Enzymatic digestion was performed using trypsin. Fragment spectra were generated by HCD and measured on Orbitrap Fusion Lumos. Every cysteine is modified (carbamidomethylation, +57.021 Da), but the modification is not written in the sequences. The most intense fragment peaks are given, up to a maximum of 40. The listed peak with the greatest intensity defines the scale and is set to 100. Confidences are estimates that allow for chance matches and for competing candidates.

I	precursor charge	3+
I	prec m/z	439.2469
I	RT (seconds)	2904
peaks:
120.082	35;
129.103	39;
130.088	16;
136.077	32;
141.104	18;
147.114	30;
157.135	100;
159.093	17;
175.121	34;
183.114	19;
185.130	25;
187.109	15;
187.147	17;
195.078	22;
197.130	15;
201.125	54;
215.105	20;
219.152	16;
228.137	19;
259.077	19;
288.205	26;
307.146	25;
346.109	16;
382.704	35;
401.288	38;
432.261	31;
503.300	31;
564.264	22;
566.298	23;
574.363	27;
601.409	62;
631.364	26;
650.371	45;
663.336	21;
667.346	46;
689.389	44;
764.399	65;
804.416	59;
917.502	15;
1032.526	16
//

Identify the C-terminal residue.
Lysine, symbol K.

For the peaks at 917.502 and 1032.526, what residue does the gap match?
The residue matching the gap of 115.024 is aspartate (D), residue mass 115.027.

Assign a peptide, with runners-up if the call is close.
1) AIVDLDN[Deamidated]GKIEK	firm, 99%

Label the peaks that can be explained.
{"y1": 147.114, "y5": 574.363, "y6": 689.389, "y7": 804.416, "y8": 917.502, "y9": 1032.526, "y10++": 566.298, "b2": 185.130, "y1-H2O": 129.103, "y1-NH3": 130.088, "a2": 157.135}

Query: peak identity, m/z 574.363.
Ion y5 is the peak at m/z 574.363: the last 5 residues (GKIEK), charge 1+.